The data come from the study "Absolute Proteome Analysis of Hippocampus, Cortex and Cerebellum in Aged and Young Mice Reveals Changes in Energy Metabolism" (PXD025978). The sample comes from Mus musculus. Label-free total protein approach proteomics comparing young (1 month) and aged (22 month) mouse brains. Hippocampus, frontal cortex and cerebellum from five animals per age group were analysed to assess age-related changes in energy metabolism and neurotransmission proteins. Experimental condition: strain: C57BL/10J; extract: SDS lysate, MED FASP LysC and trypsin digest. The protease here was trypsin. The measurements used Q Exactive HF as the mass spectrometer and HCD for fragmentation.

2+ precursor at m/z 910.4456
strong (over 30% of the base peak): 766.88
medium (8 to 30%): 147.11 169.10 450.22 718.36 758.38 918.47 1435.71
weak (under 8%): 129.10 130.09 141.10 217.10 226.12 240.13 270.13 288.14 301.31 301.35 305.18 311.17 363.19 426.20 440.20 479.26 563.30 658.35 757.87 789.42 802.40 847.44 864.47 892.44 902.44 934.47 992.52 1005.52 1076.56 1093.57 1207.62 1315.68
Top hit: LCAPPMNTQTSLLSSEK (99%)
Monoisotopic mass: 1818.8856 Da
Error: -4.9 ppm
Explained intensity: 73%
Backbone bonds with an ion: 11 of 16
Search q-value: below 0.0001
Protein: Ubiquitin carboxyl-terminal hydrolase 19 (Usp19, Q3UJD6)
Protein positions: 247-263
Taxon: Mus musculus
Observed mass: 1818.877 Da
Residues the ladder does not order: L1-C2, P5-M6, T10-L12, S15-E16
Peak annotations: y1-H2O (129.10); y1-NH3 (130.09); int. AP-CO (141.10); y1 (147.11); int. AP (169.10); b2 (217.10); b3-H2O (270.13); b3 (288.14); y3 (363.19); y4 (450.22); y5 (563.30); y13^2 (718.36); y14-H2O^2 (757.87); y14-NH3^2 (758.38); y14^2 (766.88); y15^2 (802.40); y8-NH3 (847.44); y8 (864.47); y9 (992.52); y10-NH3 (1076.56); y10 (1093.57); y11 (1207.62); y13 (1435.71)